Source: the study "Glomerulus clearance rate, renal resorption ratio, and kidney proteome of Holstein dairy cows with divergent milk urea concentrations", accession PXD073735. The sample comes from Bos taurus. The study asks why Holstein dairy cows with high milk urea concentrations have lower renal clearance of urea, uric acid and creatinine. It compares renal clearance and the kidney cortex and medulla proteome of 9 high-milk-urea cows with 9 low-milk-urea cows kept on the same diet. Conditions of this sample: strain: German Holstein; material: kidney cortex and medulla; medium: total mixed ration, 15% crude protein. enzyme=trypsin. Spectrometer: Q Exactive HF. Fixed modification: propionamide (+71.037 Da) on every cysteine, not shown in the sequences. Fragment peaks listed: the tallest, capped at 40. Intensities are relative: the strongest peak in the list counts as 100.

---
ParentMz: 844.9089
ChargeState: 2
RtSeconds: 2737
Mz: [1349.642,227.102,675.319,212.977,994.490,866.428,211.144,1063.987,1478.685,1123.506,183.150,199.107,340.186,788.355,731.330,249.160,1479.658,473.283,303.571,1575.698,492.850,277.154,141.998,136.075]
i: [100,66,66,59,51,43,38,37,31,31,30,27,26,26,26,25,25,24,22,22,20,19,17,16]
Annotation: y_4 at 473.283; y_7 at 866.428; y_9 at 994.490; y_12 at 1349.642; y_12++ at 675.319; y_13 at 1478.685; y_14 at 1575.698; y_14++ at 788.355; b_2 at 211.144; b_3 at 340.186; y_13-NH3++ at 731.330; a_2 at 183.150; internal PQ[+0.9840]-CO at 199.107; internal PQ[+0.9840] at 227.102; immonium Y at 136.075
What it could be: {"LPQ[+0.9840]PEEGATYEGIQR": 0.90}
Chemical formula: C73H113N19O27
Intensity explained: 70%
Backbone bonds with an ion: 6 of 14
Protein: 10-formyltetrahydrofolate dehydrogenase (ALDH1L1, E1BMG9)
Position in protein: 191-205
Protein's organism: Bos taurus
Measured neutral mass: 1687.803 Da
Order not fixed by the main ion series: P4-E6, G7-A8, T9-E11, G12-R15